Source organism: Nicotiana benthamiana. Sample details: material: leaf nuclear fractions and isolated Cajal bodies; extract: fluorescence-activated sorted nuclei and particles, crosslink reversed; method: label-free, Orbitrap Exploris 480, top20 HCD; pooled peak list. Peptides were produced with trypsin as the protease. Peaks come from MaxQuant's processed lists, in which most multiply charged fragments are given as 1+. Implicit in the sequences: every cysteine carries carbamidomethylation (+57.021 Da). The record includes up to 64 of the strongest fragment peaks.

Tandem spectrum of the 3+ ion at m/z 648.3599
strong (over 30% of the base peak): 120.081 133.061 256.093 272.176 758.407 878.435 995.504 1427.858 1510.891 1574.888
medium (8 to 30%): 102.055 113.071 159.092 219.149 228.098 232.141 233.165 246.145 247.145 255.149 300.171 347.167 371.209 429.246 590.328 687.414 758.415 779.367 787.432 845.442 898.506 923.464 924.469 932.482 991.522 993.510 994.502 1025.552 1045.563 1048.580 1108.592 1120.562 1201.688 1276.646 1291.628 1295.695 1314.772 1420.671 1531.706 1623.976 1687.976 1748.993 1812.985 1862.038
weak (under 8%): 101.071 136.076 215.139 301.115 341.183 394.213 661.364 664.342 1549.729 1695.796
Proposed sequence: TVLTKEVWERQLDGLR
Probability correct: 35%
Other candidates: EIAREVRSSLEGIISQR (confidence 15%)
Neutral mass: 1942.058 Da
Ions assigned for the leading candidate:
- 429.25: y7²⁺
- 272.18: b5²⁺
- 101.07: imm. Q
- 102.06: imm. E
- 159.09: imm. W